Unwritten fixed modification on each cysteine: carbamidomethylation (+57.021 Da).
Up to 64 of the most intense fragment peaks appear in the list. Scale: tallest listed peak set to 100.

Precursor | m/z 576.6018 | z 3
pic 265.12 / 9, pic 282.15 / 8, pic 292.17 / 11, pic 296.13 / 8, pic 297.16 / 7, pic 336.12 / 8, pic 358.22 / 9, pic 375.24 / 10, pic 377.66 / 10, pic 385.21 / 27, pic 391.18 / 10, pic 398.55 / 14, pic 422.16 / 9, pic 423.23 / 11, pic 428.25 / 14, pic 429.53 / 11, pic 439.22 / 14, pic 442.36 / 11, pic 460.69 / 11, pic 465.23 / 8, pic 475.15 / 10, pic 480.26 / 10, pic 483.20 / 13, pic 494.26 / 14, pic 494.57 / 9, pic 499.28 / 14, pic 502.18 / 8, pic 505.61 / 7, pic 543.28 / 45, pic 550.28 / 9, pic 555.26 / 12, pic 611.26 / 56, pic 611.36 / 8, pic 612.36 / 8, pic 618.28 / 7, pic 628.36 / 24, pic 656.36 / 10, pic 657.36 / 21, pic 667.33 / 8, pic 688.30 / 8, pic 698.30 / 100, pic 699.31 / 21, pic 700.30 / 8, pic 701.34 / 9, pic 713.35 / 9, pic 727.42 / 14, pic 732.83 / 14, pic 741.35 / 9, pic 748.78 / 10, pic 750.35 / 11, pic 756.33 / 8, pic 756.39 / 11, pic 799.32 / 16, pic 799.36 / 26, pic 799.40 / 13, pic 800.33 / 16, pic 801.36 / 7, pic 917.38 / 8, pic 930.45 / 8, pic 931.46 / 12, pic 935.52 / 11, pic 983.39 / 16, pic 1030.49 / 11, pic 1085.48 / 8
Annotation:
y3 +YEK: 439.22
y5 +GD: 611.26
y6 +S: 698.30
y7 +T: 799.36
y14++: 750.35
b4: 428.25
b5 +D: 543.28
b6 +I: 656.36
b9++ +ASD: 465.23
b10 +T: 1030.49
y7-H2O++: 391.18
y9-H2O: 983.39
y14-H2O++: 741.35
b3-H2O: 282.15
b11-H2O++: 550.28
a6: 628.36
internal GDY: 336.12
Peptide: DLAKDIASDTSGDYEK (prob. 0.99)
Mods: none
Elemental formula: C72H114N18O31
Mass error: -3.6 ppm
Explained intensity: 42%
Backbone bonds with an ion: 8 of 15
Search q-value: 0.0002

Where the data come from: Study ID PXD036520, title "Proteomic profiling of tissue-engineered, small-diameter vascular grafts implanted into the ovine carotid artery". Sample: Ovis aries. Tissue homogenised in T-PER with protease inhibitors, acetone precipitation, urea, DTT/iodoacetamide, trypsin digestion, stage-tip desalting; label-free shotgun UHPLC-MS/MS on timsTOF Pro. The sample was digested using trypsin. The measurements were made on timsTOF Pro.